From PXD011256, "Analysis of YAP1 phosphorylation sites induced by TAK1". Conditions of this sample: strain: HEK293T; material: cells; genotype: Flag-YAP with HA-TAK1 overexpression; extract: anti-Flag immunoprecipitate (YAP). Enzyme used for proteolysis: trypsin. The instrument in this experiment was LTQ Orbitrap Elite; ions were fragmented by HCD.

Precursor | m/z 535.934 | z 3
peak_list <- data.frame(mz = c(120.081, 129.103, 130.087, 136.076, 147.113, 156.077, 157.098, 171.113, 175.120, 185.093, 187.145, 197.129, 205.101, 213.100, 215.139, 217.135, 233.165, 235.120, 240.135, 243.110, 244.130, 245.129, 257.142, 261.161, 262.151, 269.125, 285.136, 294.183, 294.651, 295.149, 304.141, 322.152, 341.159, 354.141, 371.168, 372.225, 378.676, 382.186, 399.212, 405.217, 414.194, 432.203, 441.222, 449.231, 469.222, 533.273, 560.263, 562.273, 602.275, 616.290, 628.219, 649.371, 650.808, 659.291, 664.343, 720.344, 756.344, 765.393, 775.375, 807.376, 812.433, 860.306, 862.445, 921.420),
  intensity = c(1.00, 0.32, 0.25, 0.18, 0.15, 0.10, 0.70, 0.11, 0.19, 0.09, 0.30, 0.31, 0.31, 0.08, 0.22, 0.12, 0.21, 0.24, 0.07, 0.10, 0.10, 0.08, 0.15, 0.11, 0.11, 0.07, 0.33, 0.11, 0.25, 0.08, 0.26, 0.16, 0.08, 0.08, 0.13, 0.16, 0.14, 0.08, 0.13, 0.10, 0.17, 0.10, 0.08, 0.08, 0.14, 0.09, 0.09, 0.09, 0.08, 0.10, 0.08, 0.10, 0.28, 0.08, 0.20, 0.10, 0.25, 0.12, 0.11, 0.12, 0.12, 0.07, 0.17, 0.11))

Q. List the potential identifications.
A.
  SPHFFQPTNQQFK, probability 99%

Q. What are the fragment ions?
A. imm F = 120.081, a2 = 157.098, y1-H2O = 129.103, b3-H2O = 304.141, y1-NH3 = 130.087, y5 = 664.343, y7 = 862.445, b3 = 322.152, y1 = 147.113, b4 = 469.222, internal NQQ = 371.168, y6 = 765.393, y2 = 294.183, y3-NH3 = 405.217, internal HFF = 432.203, b5 = 616.290, y4-NH3 = 533.273, b2 = 185.093, internal HFFQ = 560.263, internal PHF = 382.186